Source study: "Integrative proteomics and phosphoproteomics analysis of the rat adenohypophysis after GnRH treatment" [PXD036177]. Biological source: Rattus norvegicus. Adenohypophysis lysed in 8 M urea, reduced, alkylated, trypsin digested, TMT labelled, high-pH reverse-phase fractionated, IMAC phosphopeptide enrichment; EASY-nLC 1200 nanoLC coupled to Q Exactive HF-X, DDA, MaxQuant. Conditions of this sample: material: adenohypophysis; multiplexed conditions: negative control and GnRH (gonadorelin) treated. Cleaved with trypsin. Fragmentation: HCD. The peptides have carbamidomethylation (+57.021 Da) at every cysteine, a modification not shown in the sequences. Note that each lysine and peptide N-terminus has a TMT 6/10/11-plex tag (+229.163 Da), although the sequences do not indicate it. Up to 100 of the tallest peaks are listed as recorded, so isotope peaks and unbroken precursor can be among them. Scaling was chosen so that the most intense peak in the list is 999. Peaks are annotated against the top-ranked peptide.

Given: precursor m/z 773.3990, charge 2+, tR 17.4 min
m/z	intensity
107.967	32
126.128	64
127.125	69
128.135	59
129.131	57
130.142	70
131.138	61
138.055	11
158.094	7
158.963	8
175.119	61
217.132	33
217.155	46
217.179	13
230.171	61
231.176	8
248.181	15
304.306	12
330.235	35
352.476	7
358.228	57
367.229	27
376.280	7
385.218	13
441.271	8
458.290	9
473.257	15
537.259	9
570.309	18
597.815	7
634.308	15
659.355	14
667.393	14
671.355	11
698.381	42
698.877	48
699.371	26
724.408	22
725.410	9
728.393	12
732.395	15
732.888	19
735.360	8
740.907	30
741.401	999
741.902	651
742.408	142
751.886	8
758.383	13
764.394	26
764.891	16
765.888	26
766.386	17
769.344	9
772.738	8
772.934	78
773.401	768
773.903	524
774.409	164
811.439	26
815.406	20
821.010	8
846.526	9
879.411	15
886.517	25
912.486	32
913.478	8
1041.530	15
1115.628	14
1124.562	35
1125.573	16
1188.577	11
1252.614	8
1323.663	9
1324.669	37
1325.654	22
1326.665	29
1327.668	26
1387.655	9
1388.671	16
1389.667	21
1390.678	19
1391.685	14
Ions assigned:
mz,ion
175.119,y1 +R
667.393,y7
724.408,y8 +G
811.439,y9 +S
912.486,y10 +T
1041.530,y11 +E
1188.577,y12 +M(ox)
358.228,b1 +Q
634.308,b3 +M(ox)E
735.360,b4 +T
879.411,b6 +SG
158.094,y1-NH3
385.218,y4-NH3
1124.562,y12-CH4SO
570.309,b3-CH4SO
671.355,b4-CH4SO
758.383,b5-CH4SO
815.406,b6-CH4SO
330.235,a1
741.401,precursor-CH4SO(2+)
764.394,precursor-H2O(2+)
773.401,precursor(2+)
230.171,intact tag
126.128,reporter ion
127.125,reporter ion
128.135,reporter ion
129.131,reporter ion
130.142,reporter ion
131.138,reporter ion
231.176,intact tag+i
725.410,y8+i
741.902,precursor-CH4SO(2+)+i
742.408,precursor-CH4SO(2+)+2i
764.891,precursor-H2O(2+)+i
773.903,precursor(2+)+i
774.409,precursor(2+)+2i
1125.573,y12-CH4SO+i
Proposed sequence: QM(ox)ETSGPPAGGLR 99%
Mods: oxidation on M2 | Mass error: +0.9 ppm | Bond coverage: 7 of 12 | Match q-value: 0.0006 | Measured neutral mass: 1544.783 Da | Stretches of unproven order: P7-L12